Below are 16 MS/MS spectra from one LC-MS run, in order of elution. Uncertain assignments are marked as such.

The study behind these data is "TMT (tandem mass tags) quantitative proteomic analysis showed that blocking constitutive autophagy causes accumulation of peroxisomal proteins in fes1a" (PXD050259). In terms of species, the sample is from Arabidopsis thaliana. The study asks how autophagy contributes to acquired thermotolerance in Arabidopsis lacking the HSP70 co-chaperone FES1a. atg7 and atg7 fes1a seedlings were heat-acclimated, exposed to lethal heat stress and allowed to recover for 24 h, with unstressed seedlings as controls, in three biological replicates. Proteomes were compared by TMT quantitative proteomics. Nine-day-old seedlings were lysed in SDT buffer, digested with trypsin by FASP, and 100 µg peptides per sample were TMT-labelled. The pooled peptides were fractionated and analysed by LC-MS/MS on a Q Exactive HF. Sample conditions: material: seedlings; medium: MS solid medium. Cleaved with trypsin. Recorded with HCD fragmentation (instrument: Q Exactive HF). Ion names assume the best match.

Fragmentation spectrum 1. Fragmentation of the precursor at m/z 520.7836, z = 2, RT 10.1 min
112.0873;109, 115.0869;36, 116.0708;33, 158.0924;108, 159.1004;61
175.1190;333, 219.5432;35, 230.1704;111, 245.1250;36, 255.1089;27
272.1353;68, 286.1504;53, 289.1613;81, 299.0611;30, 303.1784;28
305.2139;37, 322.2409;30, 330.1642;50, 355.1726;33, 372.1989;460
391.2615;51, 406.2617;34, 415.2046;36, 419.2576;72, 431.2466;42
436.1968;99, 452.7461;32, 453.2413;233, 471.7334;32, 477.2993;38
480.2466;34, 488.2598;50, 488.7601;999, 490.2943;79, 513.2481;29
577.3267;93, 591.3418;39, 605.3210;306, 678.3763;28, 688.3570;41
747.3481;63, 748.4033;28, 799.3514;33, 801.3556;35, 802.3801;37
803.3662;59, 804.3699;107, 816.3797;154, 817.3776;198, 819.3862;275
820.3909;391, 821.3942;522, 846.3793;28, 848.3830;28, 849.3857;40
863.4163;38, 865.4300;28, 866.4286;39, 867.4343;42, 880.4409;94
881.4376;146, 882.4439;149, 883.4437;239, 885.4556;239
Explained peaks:
112.0873: imm R-NH3
158.0924: y(1)-NH3
175.1190: y(1)
245.1250: y(2)-NH3
305.2139: tag ion
406.2617: b(1)
477.2993: b(2)
591.3418: b(3)
678.3763: b(4)
Top hit: [TMTpro]-TANSTSR
ID confidence: 0.70
Lower-ranked matches: something else (confidence 0.30)

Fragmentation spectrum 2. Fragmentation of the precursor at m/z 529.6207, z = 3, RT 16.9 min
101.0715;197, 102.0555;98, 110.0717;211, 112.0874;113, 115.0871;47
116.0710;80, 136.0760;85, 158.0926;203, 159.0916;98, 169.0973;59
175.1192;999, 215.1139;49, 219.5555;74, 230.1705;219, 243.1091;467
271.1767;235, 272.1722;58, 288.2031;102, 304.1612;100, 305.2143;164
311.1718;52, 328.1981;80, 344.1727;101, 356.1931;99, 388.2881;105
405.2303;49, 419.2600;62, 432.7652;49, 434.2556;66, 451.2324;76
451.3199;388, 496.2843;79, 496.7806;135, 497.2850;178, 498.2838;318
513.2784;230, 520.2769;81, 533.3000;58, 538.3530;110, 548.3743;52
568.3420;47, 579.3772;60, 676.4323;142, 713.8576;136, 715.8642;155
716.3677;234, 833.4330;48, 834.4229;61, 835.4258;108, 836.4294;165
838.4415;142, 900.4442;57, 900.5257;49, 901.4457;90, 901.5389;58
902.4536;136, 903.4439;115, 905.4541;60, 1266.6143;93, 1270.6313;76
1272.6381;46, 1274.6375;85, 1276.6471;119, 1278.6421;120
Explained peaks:
102.0555: imm E
112.0874: imm R-NH3
158.0926: y(1)-NH3
175.1192: y(1)
304.1612: y(2)
305.2143: tag ion
432.7652: y(5)++
434.2556: b(1)
497.2850: y(6)++
Top hit: [TMTpro]-EC[Carbamidomethyl]EAGK[TMTpro]ER
ID confidence: 0.75
Lower-ranked matches: something else (confidence 0.25)

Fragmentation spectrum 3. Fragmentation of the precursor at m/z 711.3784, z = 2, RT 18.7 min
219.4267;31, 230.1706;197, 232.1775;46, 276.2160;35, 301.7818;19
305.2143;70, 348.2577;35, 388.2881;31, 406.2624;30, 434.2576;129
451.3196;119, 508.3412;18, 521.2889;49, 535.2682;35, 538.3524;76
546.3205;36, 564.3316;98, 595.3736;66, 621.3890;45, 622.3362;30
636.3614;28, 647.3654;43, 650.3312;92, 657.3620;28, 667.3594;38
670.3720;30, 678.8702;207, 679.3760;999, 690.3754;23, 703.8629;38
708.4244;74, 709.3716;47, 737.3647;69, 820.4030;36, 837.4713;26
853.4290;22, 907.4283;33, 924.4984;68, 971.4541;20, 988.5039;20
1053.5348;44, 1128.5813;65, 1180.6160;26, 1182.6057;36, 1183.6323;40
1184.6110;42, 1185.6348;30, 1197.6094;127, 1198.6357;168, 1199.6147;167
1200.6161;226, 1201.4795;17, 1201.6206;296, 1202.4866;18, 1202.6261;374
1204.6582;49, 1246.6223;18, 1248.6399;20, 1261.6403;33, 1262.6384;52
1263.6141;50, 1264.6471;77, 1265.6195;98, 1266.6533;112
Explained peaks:
305.2143: tag ion
406.2624: a(1)
434.2576: b(1)
451.3196: y(1)
521.2889: b(2)
538.3524: y(2)
621.3890: y(3)-CH4SO
622.3362: a(3)
650.3312: b(3)
679.3760: p-CH4SO++
708.4244: y(4)-CH4SO
709.3716: a(4)
737.3647: b(4)
820.4030: b(5)-CH4SO
907.4283: b(6)-CH4SO
924.4984: y(6)-CH4SO
988.5039: y(6)
Top hit: [TMTpro]-ESESM[Oxidation]SK[TMTpro]
ID confidence: 0.90
PTMs: a TMTpro tag on the N-terminus, oxidation on M5 and a TMTpro tag on K7
Molecular formula: C46[13C]14H102N10[15N]4O22S

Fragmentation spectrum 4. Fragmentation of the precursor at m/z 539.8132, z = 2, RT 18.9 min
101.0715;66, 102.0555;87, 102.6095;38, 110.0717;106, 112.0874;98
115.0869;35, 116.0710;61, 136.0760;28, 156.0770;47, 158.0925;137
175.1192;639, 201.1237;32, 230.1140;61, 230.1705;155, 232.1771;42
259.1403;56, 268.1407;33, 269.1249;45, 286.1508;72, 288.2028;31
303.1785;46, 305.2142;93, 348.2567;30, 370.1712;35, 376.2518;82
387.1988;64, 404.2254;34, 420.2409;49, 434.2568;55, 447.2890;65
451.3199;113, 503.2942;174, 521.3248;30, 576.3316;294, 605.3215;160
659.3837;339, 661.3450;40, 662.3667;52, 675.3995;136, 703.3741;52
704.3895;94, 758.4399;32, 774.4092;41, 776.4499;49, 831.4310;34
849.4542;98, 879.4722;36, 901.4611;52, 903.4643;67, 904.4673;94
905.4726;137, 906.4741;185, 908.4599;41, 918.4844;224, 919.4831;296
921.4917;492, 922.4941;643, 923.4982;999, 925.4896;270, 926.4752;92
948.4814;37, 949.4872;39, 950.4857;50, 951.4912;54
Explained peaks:
101.0715: imm Q
102.0555: imm E
112.0874: imm R-NH3
158.0925: y(1)-NH3
175.1192: y(1)
286.1508: y(2)-NH3
303.1785: y(2)
305.2142: tag ion
348.2567: a(1)
376.2518: b(1)
387.1988: y(3)-NH3
404.2254: y(3)
447.2890: b(2)
503.2942: y(4)
576.3316: b(3)
675.3995: b(4)
703.3741: y(6)
758.4399: b(5)-H2O
776.4499: b(5)
Top hit: [TMTpro]-AAEVTQR
ID confidence: 0.90
PTMs: a TMTpro tag on the N-terminus
Molecular formula: C39[13C]7H80N12[15N]2O15

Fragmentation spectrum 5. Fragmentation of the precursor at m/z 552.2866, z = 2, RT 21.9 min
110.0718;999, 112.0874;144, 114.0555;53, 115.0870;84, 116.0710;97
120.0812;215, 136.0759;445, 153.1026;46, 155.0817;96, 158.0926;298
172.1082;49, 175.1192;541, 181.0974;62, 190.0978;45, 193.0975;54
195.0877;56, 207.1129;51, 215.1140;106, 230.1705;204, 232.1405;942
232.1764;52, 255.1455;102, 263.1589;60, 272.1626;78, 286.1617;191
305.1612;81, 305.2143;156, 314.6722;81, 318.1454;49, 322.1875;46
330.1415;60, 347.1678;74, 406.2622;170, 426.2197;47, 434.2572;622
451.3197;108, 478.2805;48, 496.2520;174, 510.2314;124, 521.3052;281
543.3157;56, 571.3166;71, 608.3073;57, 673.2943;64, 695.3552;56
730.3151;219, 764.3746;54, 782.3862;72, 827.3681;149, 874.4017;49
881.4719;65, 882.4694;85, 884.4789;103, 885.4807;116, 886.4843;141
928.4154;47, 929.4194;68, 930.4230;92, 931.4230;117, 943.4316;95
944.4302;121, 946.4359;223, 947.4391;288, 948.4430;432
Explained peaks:
112.0874: imm R-NH3
120.0812: imm F
158.0926: y(1)-NH3
175.1192: y(1)
305.1612: y(2)-NH3
305.2143: tag ion
322.1875: y(2)
496.2520: y(4)
695.3552: b(4)
764.3746: b(5)-H2O
782.3862: b(5)
Top hit: [TMTpro]-SSESSFR
ID confidence: 0.55
Lower-ranked matches: something else (confidence 0.45)
Likely also present: [TMTpro]-EHGNSPGYYDGR, 3+, precursor 552.60. Ions: y(2) 232.1405, y(3) 347.1678, y(4) 510.2314, b(2) 571.3166, y(5) 673.2943, y(6) 730.3151, y(7) 827.3681

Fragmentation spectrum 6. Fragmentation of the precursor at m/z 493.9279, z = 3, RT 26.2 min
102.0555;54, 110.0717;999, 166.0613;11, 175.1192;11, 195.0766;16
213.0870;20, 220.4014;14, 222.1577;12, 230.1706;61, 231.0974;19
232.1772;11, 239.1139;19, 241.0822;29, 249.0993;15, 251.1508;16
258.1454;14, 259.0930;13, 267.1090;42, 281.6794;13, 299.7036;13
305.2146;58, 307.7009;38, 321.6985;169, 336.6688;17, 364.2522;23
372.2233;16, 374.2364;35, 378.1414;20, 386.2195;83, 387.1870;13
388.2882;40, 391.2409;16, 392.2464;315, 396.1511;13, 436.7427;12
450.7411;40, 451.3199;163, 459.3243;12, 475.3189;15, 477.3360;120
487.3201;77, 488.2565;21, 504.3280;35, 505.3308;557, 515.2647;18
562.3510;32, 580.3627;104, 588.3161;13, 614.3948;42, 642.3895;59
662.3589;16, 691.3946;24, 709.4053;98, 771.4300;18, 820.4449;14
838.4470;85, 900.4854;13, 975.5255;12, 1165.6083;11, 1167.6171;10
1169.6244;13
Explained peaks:
102.0555: imm E
307.7009: y(2)++
364.2522: a(1)
372.2233: y(3)++
392.2464: b(1)
436.7427: y(4)++
451.3199: y(1)
488.2565: p-NH3+++
614.3948: y(2)
Top hit: [TMTpro]-SSEEEYK[TMTpro]
ID confidence: 0.40
Lower-ranked matches: something else (confidence 0.60)

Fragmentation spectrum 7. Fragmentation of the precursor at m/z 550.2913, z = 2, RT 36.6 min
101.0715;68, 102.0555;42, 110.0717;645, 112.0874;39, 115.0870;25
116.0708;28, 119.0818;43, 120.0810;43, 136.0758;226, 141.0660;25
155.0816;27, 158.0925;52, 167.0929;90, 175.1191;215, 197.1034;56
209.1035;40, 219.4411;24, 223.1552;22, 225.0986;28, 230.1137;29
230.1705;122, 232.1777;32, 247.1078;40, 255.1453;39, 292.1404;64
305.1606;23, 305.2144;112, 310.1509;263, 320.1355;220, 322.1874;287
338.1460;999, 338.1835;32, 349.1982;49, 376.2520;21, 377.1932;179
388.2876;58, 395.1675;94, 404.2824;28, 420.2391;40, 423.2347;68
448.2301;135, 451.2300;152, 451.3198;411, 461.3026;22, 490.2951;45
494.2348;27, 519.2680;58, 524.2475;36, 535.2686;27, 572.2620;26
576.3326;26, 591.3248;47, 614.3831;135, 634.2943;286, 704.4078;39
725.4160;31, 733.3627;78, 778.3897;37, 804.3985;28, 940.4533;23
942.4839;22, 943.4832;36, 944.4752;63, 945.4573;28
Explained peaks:
112.0874: imm R-NH3
120.0810: imm F
158.0925: y(1)-NH3
175.1191: y(1)
305.1606: y(2)-NH3
305.2144: tag ion
320.1355: y(5)++
322.1874: y(2)
404.2824: b(1)
461.3026: b(2)
524.2475: y(4)
576.3326: b(3)
778.3897: b(5)
Top hit: [TMTpro]-VGDSDFR
ID confidence: 0.60
Lower-ranked matches: something else (confidence 0.40)

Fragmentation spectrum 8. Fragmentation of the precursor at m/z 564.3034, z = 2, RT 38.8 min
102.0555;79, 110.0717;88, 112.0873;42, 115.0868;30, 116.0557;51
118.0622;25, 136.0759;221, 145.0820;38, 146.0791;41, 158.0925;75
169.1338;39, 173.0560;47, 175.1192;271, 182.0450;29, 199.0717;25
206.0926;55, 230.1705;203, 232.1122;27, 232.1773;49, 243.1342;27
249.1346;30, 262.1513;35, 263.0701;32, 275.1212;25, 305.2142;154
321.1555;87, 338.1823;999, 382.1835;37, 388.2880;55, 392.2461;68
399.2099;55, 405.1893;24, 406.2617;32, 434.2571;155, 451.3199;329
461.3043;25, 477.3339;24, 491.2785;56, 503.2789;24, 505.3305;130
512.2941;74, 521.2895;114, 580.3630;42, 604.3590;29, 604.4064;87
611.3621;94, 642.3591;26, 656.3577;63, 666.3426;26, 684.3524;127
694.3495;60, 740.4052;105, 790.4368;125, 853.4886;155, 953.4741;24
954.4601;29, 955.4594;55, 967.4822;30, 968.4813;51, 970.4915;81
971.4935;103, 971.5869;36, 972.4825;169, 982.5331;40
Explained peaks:
102.0555: imm E
112.0873: imm R-NH3
136.0759: imm Y
158.0925: y(1)-NH3
175.1192: y(1)
305.2142: tag ion
321.1555: y(2)-NH3
338.1823: y(2)
406.2617: a(1)
434.2571: b(1)
491.2785: b(2)
604.3590: b(3)
694.3495: y(6)
790.4368: b(5)
Top hit: [TMTpro]-EGLADYR
ID confidence: 0.60
Lower-ranked matches: something else (confidence 0.40)

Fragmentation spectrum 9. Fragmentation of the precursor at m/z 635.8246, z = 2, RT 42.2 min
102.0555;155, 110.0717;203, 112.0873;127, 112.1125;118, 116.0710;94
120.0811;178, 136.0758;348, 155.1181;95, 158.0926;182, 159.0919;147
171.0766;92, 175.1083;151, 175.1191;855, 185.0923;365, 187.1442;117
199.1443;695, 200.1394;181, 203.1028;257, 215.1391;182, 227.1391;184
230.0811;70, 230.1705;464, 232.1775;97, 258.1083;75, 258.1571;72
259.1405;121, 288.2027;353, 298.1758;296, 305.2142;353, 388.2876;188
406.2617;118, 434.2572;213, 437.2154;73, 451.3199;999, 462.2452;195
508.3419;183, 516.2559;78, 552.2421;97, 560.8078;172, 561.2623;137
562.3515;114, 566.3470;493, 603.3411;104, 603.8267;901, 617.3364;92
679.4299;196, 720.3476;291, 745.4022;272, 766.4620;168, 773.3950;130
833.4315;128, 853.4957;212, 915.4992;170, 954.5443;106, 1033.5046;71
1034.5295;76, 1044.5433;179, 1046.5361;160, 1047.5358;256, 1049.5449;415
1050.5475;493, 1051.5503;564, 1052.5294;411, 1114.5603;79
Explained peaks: nothing assigned
Top hit: no peptide assigned

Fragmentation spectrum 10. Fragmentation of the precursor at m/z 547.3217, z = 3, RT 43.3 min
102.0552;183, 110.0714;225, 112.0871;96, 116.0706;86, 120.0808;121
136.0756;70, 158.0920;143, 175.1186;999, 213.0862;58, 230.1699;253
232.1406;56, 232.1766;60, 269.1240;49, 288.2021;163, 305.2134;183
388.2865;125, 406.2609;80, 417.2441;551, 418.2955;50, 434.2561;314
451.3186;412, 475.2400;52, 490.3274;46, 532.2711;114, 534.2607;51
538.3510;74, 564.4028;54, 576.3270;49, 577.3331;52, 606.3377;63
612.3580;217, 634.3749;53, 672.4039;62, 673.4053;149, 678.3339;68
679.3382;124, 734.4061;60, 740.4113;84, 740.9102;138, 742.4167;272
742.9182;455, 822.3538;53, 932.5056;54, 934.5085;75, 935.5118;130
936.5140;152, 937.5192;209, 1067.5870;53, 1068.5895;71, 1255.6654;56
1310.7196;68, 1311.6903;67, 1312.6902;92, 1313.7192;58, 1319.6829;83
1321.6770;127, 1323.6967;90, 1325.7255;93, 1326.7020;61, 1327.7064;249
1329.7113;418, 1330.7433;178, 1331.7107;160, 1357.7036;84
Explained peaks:
102.0552: imm E
112.0871: imm R-NH3
158.0920: y(1)-NH3
175.1186: y(1)
305.2134: tag ion
406.2609: a(1)
417.2441: y(3)
434.2561: b(1)
490.3274: b(3)++
532.2711: y(4)
612.3580: b(5)++
Top hit: [TMTpro]-EIK[TMTpro]EDIER
ID confidence: 0.80
Lower-ranked matches: something else (confidence 0.20)

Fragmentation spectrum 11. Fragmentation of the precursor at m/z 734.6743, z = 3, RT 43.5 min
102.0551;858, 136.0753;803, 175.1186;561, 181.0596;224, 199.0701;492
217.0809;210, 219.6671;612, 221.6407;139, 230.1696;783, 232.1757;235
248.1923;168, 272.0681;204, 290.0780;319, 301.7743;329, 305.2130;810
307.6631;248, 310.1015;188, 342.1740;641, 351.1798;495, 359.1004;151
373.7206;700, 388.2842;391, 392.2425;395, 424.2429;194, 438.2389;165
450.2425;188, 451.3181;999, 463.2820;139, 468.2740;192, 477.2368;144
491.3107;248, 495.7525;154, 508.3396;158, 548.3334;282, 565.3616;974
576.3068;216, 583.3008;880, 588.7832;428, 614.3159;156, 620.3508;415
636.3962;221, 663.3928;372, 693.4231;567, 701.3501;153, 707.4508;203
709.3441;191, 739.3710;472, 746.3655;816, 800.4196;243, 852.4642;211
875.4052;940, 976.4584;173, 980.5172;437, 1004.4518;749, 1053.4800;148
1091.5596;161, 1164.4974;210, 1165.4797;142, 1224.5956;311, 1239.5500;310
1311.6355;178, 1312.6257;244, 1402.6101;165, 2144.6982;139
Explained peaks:
102.0551: imm E
136.0753: imm Y
305.2130: tag ion
451.3181: y(1)
468.2740: b(1)
548.3334: y(2)-NH3
565.3616: y(2)
583.3008: b(2)
636.3962: y(3)
693.4231: y(4)
746.3655: b(3)
875.4052: b(4)
976.4584: a(5)
1004.4518: b(5)
1164.4974: b(6)
Top hit: [TMTpro]-YDYEEC[Carbamidomethyl]ESEGANK[TMTpro]
ID confidence: 0.90
PTMs: a TMTpro tag on the N-terminus, carbamidomethylation on C6 and a TMTpro tag on K13
Molecular formula: C81[13C]14H142N18[15N]4O35S

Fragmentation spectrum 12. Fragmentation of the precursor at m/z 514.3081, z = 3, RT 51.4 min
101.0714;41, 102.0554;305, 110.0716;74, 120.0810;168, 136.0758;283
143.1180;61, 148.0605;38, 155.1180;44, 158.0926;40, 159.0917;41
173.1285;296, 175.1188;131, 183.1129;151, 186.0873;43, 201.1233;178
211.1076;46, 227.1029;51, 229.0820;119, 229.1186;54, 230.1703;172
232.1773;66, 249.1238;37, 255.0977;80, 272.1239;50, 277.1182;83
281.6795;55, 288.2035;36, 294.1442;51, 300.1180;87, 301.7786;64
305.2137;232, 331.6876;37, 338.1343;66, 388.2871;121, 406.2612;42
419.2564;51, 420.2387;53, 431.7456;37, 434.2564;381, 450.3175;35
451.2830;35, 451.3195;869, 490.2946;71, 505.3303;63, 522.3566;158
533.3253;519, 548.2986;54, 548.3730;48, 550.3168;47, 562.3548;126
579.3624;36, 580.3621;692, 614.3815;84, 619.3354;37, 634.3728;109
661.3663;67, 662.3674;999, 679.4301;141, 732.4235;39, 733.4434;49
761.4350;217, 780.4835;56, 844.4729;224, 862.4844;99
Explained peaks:
102.0554: imm E
173.1285: internal VT-CO
183.1129: internal VT-H2O
201.1233: internal VT
211.1076: internal VE-H2O
229.1186: internal VE
281.6795: y(2)-H2O++
305.2137: tag ion
406.2612: a(1)
434.2564: b(1)
451.3195: y(1)
505.3303: a(2)
533.3253: b(2)
562.3548: y(2)-H2O
580.3621: y(2)
634.3728: a(3)
662.3674: b(3)
679.4301: y(3)
733.4434: a(4)
761.4350: b(4)
780.4835: y(4)
844.4729: b(5)-H2O
862.4844: b(5)
Top hit: [TMTpro]-EVEVTVEK[TMTpro]
ID confidence: 0.98
PTMs: a TMTpro tag on the N-terminus and a TMTpro tag on K8
Molecular formula: C56[13C]14H119N11[15N]4O22

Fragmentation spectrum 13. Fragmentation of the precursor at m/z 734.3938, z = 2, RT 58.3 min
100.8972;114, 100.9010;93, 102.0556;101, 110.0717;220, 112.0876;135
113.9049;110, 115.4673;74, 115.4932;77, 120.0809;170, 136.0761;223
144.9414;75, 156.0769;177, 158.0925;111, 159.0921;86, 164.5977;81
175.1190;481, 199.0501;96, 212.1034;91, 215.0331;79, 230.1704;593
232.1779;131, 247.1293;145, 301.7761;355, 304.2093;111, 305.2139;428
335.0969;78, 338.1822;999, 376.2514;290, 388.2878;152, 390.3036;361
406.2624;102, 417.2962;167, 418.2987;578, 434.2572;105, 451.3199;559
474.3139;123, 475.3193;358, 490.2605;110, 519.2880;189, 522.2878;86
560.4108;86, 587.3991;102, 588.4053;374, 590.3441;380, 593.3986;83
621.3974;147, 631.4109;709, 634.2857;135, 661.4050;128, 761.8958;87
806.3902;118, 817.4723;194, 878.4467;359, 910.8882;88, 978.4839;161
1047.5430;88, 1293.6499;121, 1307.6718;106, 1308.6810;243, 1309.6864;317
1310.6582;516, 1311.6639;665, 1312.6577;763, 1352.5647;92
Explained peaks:
112.0876: imm R-NH3
136.0761: imm Y
158.0925: y(1)-NH3
175.1190: y(1)
305.2139: tag ion
338.1822: y(2)
376.2514: b(1)
475.3193: b(2)
590.3441: b(3)
634.2857: y(5)-NH3
817.4723: b(5)
Top hit: [TMTpro]-AVDINPTDYR
ID confidence: 0.85
Lower-ranked matches: something else (confidence 0.15)
PTMs: a TMTpro tag on the N-terminus
Molecular formula: C58[13C]7H103N15[15N]2O21

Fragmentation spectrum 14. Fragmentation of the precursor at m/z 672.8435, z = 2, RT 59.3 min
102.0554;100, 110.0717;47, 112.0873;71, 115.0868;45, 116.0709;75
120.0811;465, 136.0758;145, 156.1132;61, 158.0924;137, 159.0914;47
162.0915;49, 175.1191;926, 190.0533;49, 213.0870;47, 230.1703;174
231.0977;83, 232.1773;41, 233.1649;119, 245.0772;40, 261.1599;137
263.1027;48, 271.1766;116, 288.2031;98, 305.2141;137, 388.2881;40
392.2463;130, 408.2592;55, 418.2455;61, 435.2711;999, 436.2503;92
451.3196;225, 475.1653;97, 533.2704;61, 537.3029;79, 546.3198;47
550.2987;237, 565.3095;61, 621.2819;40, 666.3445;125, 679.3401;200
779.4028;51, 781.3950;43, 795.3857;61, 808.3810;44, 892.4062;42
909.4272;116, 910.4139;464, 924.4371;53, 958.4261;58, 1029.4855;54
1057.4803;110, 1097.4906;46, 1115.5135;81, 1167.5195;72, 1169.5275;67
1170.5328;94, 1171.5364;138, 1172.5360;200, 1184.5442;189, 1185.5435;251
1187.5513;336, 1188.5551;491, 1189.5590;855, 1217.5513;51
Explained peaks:
102.0554: imm E
112.0873: imm R-NH3
120.0811: imm F
158.0924: y(1)-NH3
175.1191: y(1)
213.0870: internal TE-H2O
231.0977: internal TE
233.1649: internal FI-CO
245.0772: internal ED
261.1599: internal FI
263.1027: internal DF
271.1766: y(2)-NH3
288.2031: y(2)
305.2141: tag ion
408.2592: a(1)
418.2455: y(3)-NH3
435.2711: y(3)
436.2503: b(1)
475.1653: internal TEED
533.2704: y(4)-NH3
537.3029: b(2)
550.2987: y(4)
666.3445: b(3)
679.3401: y(5)
795.3857: b(4)
808.3810: y(6)
892.4062: b(5)-H2O
909.4272: y(7)
910.4139: b(5)
1029.4855: a(6)
1057.4803: b(6)
Top hit: [TMTpro]-MTEEDFIR
ID confidence: 0.98
PTMs: a TMTpro tag on the N-terminus
Molecular formula: C52[13C]7H94N12[15N]2O19S

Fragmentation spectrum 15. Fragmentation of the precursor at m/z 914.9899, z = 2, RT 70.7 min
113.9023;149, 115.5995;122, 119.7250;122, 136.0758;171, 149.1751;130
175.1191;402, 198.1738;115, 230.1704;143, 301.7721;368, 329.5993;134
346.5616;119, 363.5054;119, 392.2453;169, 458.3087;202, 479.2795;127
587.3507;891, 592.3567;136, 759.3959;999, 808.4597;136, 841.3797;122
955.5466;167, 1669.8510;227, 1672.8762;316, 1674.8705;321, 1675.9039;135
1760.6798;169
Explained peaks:
136.0758: imm Y
175.1191: y(1)
392.2453: b(1)
458.3087: y(4)
479.2795: b(2)
587.3507: y(5)
592.3567: b(3)
759.3959: y(7)
955.5466: b(6)
Top hit: [TMTpro]-SSISYIDGDEGILR
ID confidence: 0.90
PTMs: a TMTpro tag on the N-terminus
Molecular formula: C73[13C]7H130N18[15N]2O28

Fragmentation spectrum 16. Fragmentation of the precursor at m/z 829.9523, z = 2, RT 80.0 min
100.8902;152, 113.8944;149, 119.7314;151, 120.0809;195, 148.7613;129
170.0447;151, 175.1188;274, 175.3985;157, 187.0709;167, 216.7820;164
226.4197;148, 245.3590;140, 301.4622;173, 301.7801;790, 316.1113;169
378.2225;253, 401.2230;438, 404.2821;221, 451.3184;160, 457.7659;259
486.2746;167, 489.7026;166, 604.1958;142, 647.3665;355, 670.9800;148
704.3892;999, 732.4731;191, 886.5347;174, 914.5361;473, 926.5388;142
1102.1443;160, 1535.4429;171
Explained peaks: nothing assigned
Top hit: not identified